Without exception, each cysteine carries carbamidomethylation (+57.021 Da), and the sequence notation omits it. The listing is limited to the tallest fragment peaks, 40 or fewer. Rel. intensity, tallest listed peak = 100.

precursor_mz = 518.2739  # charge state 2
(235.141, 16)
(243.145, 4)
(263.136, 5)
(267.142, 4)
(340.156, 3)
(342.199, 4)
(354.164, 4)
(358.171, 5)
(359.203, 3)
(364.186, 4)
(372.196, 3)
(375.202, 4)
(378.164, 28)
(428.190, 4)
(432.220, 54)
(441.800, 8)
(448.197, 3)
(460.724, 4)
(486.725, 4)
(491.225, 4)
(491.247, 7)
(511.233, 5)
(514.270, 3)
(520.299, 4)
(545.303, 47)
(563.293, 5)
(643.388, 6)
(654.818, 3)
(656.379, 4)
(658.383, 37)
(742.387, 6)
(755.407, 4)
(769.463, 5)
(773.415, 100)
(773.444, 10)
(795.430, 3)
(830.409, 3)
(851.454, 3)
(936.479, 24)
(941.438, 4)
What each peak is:
ion	m/z
y7	773.415
y4	432.220
y5	545.303
y6	658.383
b3	378.164
y8	936.479
a2	235.141
b4	491.247
b2	263.136
y3-NH3	358.171
int DLL	342.199
y7-H2O	755.407
y3	375.202
Top candidate: VYDLLGEAR - near certain
Modifications: none; Calculated monoisotopic mass: 1034.5397 Da; Matched intensity: 74%; Backbone bonds with an ion: 6 of 8; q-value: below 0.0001; From protein: Protein NO VEIN C-terminal domain-containing protein (CCNA_01081, A0A0H3C6F8); Protein positions: 242-250; Species: Caulobacter vibrioides; Observed mass: 1034.533 Da; Residues whose order the peaks leave open: E7-R9

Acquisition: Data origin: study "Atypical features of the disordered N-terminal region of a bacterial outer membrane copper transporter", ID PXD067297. The sample was prepared from Caulobacter vibrioides NA1000. Protease: trypsin. The mass spectrometer used for acquisition was timsTOF Pro.